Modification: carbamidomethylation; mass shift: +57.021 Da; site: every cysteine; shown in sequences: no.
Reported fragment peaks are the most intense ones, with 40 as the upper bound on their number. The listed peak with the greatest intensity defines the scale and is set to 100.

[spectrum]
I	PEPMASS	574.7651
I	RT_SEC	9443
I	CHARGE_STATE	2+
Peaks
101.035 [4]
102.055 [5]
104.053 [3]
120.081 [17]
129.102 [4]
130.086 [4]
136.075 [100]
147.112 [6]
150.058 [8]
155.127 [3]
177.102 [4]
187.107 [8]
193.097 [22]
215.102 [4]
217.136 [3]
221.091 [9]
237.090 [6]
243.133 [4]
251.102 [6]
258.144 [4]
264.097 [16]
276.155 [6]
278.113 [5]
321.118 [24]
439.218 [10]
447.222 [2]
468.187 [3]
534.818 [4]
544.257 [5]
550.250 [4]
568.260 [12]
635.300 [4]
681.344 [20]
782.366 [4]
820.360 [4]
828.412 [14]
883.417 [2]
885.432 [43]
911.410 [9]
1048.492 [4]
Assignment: [Carbamyl]-GYGFIEYEK
Est. probability: 99%
Other candidates: none in contention
Mods: carbamylation on the N-terminus
Theoretical neutral mass: 1147.5186 Da
Error: -2.6 ppm
Matched intensity: 81%
Bonds covered: 8 of 8
Organism: Homo sapiens
Precursor neutral mass: 1147.516 Da
Order not fixed by the main ion series: none
Explained peaks:
  101.035 b1
  102.055 immonium E
  120.081 immonium F
  129.102 y1-18
  130.086 y1-17
  136.075 immonium Y
  147.112 y1
  193.097 int. YG-28
  221.091 int. YG
  243.133 int. IE
  258.144 y2-18
  264.097 b2
  276.155 y2
  321.118 b3
  439.218 y3
  447.222 int. GFIE
  468.187 b4
  550.250 y4-18
  568.260 y4
  681.344 y5
  828.412 y6
  885.432 y7
  1048.492 y8

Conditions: Source organism: Homo sapiens. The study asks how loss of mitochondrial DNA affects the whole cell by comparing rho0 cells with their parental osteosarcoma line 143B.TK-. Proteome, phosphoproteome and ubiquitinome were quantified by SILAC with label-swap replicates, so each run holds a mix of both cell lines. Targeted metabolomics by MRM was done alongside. Conditions of this sample: material: cells; strain: 143B.TK- and its rho0 derivative (mixed); method: SILAC labelling, Q Exactive; silac mix: rho0 cells versus parental 143B.TK- cells; fraction: pH 4. The protease used was trypsin. The peptide ions were fragmented by HCD.